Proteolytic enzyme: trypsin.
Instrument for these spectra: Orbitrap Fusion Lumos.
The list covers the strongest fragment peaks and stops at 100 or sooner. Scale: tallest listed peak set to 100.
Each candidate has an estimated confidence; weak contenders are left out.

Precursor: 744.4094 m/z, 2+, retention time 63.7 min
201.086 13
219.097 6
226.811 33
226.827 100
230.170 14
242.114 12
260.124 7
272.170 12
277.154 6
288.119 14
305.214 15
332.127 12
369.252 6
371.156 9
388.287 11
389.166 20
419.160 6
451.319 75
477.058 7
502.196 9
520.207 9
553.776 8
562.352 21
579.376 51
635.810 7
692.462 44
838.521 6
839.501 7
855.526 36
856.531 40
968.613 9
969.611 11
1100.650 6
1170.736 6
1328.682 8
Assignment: TSAEMLYLQK[TMTpro]
Estimated probability: 99%
Modified residues: a TMTpro tag on K10; Elemental formula: C60[13C]7H111N13[15N]2O20S; Share of listed intensity explained: 58%; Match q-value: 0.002; Neutral mass: 1486.804 Da; Order taken from the database: T1-A3
Peak assignments: y1 = 451.319 | y2 = 579.376 | y3 = 692.462 | y4 = 855.526 | y5 = 968.613 | b3 = 260.124 | b4 = 389.166 | b5 = 520.207 | y2-NH3 = 562.352 | b3-H2O = 242.114 | b4-H2O = 371.156 | b5-H2O = 502.196 | int(AE) = 201.086 | int(LY) = 277.154 | int(SAE) = 288.119 | int(AEM) = 332.127 | int(SAEM) = 419.160 | intact tag = 305.214 | y5 M+1 = 969.611